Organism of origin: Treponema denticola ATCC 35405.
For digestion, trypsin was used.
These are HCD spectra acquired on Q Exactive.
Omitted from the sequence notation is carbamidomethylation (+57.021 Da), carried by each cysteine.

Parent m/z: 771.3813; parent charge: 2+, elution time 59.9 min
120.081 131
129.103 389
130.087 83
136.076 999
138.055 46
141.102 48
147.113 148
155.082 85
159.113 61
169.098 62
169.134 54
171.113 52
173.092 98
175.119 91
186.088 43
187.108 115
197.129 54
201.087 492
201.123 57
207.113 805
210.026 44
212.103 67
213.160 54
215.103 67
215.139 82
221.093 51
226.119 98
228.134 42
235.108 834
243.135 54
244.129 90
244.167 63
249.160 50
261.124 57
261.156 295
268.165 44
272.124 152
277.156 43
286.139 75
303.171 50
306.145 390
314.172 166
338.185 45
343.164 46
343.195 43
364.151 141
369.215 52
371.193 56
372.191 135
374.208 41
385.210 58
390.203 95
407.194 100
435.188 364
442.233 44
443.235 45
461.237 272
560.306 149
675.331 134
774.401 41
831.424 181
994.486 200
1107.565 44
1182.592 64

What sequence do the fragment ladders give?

The neutral mass calculated from the precursor m/z 771.3813 and charge 2+ is 1540.748 Da.

y series, C-terminal end first, starting from the mass of water plus a proton (19.018):
y1 147.113: +128.095 = K
y2 261.156: +114.043 = N
y3 390.203: +129.047 = E
y4 461.237: +71.034 = A
y5 560.306: +99.069 = V
y6 675.331: +115.025 = D
y7 774.401: +99.070 = V
y8 831.424: +57.023 = G
y9 994.486: +163.062 = Y
y10 1107.565: +113.079 = L/I
Subtract the last y ion from the whole peptide (MH+): 434.19 = unidentified residues

b fragments, read from the N-terminus, starting with one proton (1.007):
b2 235.108: +234.101 = possibly A + Y, or F + S, or H + P
b3 306.145: +71.037 = A
b4 435.188: +129.043 = E

From these steps alone: (234.101 Da)AELYGVDVAENK. Leu and Ile weigh the same, so both are written L.

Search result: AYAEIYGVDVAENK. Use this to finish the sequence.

234.101 Da is AY, whose residues add up to 234.100.
The whole peptide comes to 1540.741 Da, against 1540.748 measured.

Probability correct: 99%
Assigned peaks:
m/z 147.113: y1
m/z 261.156: y2
m/z 390.203: y3
m/z 461.237: y4
m/z 560.306: y5
m/z 675.331: y6
m/z 774.401: y7
m/z 831.424: y8
m/z 994.486: y9
m/z 1107.565: y10
m/z 235.108: b2
m/z 306.145: b3
m/z 435.188: b4
m/z 129.103: y1-H2O
m/z 130.087: y1-NH3
m/z 244.129: y2-NH3
m/z 372.191: y3-H2O
m/z 207.113: a2
m/z 407.194: a4
m/z 171.113: int(VA)
m/z 173.092: int(AE-CO)
m/z 187.108: int(VD-CO)
m/z 201.087: int(AE)
m/z 215.103: int(VD)
m/z 215.139: int(EI-CO)
m/z 221.093: int(YG)
m/z 243.135: int(EI)
m/z 249.160: int(IY-CO)
m/z 272.124: int(GVD)
m/z 277.156: int(IY)
m/z 286.139: int(DVA)
m/z 314.172: int(AEI)
m/z 364.151: int(YAE)
m/z 371.193: int(GVDV)
m/z 385.210: int(VDVA)
m/z 136.076: imm. Y